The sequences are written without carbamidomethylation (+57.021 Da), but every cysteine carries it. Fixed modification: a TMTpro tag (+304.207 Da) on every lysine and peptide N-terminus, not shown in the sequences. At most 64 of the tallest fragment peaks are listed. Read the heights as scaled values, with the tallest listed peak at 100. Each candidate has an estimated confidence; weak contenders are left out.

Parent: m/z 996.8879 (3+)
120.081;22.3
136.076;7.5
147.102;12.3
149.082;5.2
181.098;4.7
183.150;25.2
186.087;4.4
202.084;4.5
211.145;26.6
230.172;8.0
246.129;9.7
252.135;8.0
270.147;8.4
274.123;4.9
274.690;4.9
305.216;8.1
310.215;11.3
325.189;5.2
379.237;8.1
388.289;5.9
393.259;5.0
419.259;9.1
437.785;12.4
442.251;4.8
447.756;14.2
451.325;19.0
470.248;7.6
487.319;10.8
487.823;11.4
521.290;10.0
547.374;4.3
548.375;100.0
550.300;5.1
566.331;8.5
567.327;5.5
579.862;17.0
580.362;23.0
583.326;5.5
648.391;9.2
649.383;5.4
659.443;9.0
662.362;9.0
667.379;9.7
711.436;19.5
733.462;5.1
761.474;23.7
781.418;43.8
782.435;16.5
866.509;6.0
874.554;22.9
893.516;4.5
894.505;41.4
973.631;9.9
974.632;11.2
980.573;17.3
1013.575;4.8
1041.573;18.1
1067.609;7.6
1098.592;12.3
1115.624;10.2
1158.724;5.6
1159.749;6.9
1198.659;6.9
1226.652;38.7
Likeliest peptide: NFTNLFGQPLVCLLSPTAYPK
Confidence: probable
Elemental formula: C127[13C]14H220N28[15N]4O36S | Explained intensity: 61% | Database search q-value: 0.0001 | Protein's organism: Mus musculus | Precursor neutral mass: 2987.642 Da | Order not fixed by the main ion series: P9-L14, P16-A18
Peak identities:
- Imm-F, 120.081
- Imm-Y, 136.076
- internal-PL-CO, 183.150
- internal-GQ, 186.087
- internal-PL, 211.145
- internal-CL-CO, 246.129
- internal-PTA-H2O, 252.135
- internal-PTA, 270.147
- internal-CL, 274.123
- y2++, 274.690
- whole tag, 305.216
- internal-PLV, 310.215
- b1+, 419.259
- y1+, 451.325
- internal-PLVC, 470.248
- y2+, 548.375
- b2+, 566.331
- internal-PLVCL, 583.326
- b3+, 667.379
- y3+, 711.436
- b4+, 781.418
- a5+, 866.509
- b5+, 894.505
- y6+, 980.573
- a6+, 1013.575
- b6+, 1041.573
- y7+, 1067.609
- b7+, 1098.592
- a8+, 1198.659
- b8+, 1226.652

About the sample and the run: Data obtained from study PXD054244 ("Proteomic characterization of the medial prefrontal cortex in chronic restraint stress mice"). Sample source (organism): Mus musculus. Recorded for this sample: material: medial prefrontal cortex. The protease used was trypsin. Spectra were acquired on Orbitrap Fusion Lumos.